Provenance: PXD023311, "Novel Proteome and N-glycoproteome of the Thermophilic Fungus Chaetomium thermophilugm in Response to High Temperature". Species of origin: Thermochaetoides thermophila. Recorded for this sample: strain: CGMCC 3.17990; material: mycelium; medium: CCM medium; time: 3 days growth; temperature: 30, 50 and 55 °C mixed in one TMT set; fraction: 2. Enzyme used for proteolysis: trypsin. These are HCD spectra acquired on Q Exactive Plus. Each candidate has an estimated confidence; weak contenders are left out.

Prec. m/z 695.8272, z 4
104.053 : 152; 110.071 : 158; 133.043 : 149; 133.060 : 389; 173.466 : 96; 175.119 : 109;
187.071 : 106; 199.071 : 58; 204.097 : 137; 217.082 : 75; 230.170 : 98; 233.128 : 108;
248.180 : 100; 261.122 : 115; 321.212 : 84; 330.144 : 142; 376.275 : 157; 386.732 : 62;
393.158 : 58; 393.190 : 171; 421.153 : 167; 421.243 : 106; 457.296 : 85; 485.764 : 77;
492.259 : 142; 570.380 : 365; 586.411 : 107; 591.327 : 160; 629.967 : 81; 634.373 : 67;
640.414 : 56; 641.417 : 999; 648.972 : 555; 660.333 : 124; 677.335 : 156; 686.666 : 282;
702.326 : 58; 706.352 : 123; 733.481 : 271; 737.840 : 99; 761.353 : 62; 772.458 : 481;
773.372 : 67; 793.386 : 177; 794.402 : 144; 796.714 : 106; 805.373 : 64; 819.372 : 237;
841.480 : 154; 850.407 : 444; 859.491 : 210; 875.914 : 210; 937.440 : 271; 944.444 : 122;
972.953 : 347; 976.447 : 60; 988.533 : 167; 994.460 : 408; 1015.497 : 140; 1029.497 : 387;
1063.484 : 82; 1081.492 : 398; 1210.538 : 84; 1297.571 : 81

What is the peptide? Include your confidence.
(tmt)-FVGTC(cam)PAGSHC(cam)AYLHGIPYC(cam)VAN (prob. 99%)

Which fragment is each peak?
b16+++ = 648.972, y1 = 133.060, b17++ = 1029.497, b16++ = 972.953, b17+++ = 686.666, b13++ = 819.372, b14++ = 875.914, internal-PYC(cam) = 421.153, immonium H = 110.071, immonium C(cam) = 133.043, b5 = 794.402, y2 = 204.097, b15++ = 944.444, y2-NH3 = 187.071, b12++ = 737.840, cleaved tag = 230.170, b15+++ = 629.967, b19+++ = 773.372, b4 = 634.373, b11++ = 702.326

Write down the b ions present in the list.
b4, b5, b11, b12, b13, b14, b15, b16, b17 and b19.

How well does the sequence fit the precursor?
By calculation the m/z is 695.8291, which means an error of -2.7 ppm.

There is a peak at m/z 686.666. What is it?
The peak at m/z 686.666 comes from b17+++, that is, the first 17 residues (FVGTCPAGSHCAYLHGI), charge 3+.

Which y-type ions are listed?
y1 and y2.